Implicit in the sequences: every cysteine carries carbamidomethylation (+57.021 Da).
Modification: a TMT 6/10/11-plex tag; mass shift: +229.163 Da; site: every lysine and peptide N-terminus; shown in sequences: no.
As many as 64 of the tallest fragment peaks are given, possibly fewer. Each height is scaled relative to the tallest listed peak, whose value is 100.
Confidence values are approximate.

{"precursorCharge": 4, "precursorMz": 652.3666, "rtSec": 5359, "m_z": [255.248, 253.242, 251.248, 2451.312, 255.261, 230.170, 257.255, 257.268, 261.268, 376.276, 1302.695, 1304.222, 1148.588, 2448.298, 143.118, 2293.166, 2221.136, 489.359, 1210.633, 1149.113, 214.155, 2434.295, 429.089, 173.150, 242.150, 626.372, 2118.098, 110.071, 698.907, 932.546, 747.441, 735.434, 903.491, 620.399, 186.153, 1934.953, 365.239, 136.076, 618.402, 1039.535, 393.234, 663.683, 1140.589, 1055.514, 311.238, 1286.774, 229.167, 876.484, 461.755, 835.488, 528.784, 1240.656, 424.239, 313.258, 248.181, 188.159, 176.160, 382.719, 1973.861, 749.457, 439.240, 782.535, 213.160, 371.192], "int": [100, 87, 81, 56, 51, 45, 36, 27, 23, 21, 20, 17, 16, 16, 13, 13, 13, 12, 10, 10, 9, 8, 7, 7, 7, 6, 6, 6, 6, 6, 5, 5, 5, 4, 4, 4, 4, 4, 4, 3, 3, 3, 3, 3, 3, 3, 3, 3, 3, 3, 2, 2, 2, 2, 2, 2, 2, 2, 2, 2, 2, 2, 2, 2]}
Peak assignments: 376.276 is y1, 489.359 is y2, 618.402 is y3, 747.441 is y4, 876.484 is y5, 1039.535 is y6, 698.907 is y7^2, 393.234 is b1, 1210.633 is b6, 663.683 is b10^3, 2118.098 is b11, 365.239 is a1, 136.076 is imm Y, 230.170 is whole tag
Potential peptides:
- YSEKEDKYEEEIK [good]
Monoisotopic mass: 2605.4298 Da; Precursor mass error: +2.9 ppm; Explained intensity: 15%; Bond coverage: 8 of 12

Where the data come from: Organism(s): Cyprinodon variegatus. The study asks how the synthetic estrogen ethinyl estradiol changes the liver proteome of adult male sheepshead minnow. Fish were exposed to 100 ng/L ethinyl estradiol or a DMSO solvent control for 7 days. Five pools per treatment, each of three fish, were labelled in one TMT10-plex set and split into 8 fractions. Proteins were digested with trypsin. Instrument = LTQ Orbitrap Elite.